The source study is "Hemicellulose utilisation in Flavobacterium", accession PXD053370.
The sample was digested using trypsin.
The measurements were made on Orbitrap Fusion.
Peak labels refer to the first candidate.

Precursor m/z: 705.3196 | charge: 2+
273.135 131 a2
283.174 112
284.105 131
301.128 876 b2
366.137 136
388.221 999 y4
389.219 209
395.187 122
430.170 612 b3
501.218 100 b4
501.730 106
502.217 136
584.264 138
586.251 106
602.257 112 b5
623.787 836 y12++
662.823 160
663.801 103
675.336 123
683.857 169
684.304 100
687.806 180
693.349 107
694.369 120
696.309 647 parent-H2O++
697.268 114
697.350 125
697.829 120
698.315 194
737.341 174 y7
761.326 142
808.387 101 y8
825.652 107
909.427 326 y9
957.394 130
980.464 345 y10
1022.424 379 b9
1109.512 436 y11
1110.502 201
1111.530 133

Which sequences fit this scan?
YHEATASFDPSGK
Reliability: confident, 99%
Next best: -